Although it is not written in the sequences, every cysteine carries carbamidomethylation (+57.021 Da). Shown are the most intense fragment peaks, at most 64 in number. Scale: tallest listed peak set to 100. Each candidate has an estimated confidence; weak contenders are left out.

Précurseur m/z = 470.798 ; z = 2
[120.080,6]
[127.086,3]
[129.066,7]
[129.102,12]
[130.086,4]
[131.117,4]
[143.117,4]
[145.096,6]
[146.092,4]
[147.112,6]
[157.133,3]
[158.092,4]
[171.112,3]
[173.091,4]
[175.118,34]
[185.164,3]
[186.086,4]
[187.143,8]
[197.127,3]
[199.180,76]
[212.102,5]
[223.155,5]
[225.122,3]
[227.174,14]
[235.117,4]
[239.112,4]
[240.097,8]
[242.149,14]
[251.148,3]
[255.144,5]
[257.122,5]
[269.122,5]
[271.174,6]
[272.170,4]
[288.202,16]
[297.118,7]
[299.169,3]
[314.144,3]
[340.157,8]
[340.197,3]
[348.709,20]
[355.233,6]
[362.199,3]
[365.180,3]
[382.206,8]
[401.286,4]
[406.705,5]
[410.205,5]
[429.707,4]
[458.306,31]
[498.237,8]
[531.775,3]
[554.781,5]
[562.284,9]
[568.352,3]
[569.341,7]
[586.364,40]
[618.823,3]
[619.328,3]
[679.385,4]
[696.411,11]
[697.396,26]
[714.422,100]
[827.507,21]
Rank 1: IIQQGLIR - 0.99
Modifications: none | Formula: C42H77N13O11 | Theoretical neutral mass: 939.5866 Da | Share of listed intensity explained: 64% | Backbone bonds with an ion: 7 of 7 | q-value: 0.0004 | Protein's organism: Mus musculus | Stretches of unproven order: none
Peak labels:
- 175.118: y1 +R
- 288.202: y2 +I
- 401.286: y3 +L
- 458.306: y4 +G
- 586.364: y5 +Q
- 714.422: y6 +Q
- 827.507: y7 +I
- 227.174: b2 +II
- 355.233: b3 +Q
- 158.092: y1-NH3
- 271.174: y2-NH3
- 569.341: y5-NH3
- 697.396: y6-NH3
- 199.180: a2
- 143.117: GL-CO internal
- 171.112: GL internal
- 186.086: QG internal
- 242.149: IQ internal
- 257.122: QQ internal
- 299.169: QGL internal
- 314.144: QQG internal

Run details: The biological source of the sample is Mus musculus. Conditions of this sample: material: male germ cells; fraction: fraction 5. The enzyme used for digestion was trypsin. How were the spectra acquired? On Q Exactive HF, using HCD.